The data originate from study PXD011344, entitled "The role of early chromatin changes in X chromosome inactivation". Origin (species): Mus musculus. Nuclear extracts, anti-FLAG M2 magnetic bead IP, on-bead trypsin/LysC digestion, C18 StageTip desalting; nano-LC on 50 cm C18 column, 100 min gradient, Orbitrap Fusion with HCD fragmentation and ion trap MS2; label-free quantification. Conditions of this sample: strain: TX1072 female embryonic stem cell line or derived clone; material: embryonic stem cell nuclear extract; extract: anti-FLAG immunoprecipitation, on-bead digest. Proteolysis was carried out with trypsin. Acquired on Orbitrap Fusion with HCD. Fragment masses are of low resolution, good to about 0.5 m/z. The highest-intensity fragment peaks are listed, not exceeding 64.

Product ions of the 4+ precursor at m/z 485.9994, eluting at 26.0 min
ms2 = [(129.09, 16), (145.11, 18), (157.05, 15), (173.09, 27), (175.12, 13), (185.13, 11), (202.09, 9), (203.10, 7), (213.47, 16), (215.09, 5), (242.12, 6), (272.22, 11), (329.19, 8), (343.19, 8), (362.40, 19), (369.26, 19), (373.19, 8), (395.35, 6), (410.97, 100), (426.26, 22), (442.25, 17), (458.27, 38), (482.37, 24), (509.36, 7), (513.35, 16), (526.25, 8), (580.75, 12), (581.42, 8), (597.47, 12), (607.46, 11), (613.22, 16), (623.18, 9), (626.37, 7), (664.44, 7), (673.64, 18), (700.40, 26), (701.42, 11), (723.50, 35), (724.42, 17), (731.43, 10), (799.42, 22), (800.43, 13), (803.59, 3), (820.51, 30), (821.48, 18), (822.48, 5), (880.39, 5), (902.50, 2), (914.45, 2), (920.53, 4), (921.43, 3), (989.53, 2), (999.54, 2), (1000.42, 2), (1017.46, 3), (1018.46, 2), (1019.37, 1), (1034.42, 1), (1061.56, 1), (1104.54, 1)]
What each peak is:
175.12  y1 +R
272.22  y2 +P
329.19  y3 +G
426.26  y4 +P
513.35  y5 +S
626.37  y6 +L
723.50  y7 +P
362.40  y7^2+
820.51  y8 +P
410.97  y8^2+
623.18  y12^2+
673.64  y13^2+ +T
580.75  y17^3+
202.09  b2 +SN
157.05  y1-18
664.44  y13-18^2+
185.13  b2-17
242.12  b3-17
442.25  b5-17
724.42  y7 iso1
821.48  y8 iso1
Match: SNGSLHTLACHPPLSPGPR, probability 99%
Theoretical neutral mass: 1939.9687 Da
Matched intensity: 52%
Cleavages seen: 11 of 18
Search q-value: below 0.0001
Protein match: NEDD4-binding protein 3 (N4bp3, Q8C7U1)
Organism: Mus musculus
Order taken from the database: S1-N2, G3-H6, L8-H11